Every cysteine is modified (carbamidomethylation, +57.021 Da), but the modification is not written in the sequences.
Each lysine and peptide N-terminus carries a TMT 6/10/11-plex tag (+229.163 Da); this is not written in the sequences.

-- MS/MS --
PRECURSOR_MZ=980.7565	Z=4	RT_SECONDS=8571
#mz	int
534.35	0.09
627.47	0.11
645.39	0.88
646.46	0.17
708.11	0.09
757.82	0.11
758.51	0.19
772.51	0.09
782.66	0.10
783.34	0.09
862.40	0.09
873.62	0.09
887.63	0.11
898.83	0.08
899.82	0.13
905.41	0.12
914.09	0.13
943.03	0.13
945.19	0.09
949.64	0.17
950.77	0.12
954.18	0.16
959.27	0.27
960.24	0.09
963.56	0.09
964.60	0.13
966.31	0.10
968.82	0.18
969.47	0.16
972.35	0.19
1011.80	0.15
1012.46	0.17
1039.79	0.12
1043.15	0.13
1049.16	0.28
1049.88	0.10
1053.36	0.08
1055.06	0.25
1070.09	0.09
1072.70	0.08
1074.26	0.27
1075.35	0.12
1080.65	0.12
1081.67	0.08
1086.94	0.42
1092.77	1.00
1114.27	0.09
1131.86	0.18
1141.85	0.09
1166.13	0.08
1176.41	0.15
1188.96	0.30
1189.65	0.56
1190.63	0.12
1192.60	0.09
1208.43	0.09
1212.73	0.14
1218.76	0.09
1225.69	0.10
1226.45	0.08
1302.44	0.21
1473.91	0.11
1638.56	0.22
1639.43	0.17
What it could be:
1. ALDELMDGDIIVFQKDDPENDNSELPTAK, probability 90%
Elemental formula: C162[13C]12H278N37[15N]3O59S; Matched intensity: 30%; Cleavages seen: 9 of 28; Taxon: Homo sapiens; Residues whose order the peaks leave open: A1-D7, D9-I10, I11-K15, P18-N22, S23-E24, P26-K29
Marked peaks: 627.47 [y4-H2O] | 645.39 [y4] | 646.46 [y4 13C] | 758.51 [y5] | 772.51 [y12++] | 873.62 [y19+++] | 887.63 [y6 or y14++] | 949.64 [y21+++] | 968.82 [y22+++] | 1074.26 [b15++] | 1131.86 [b16++] | 1188.96 [b17++] | 1302.44 [b19++ or b10] | 1473.91 [b22++] | 1638.56 [b25++]

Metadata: The sample material stems from Homo sapiens. The protein sample was treated with trypsin for digestion. Fragment spectra were generated by CID and measured on Orbitrap Fusion Lumos. MS2 resolution: low (0.5 m/z tolerance).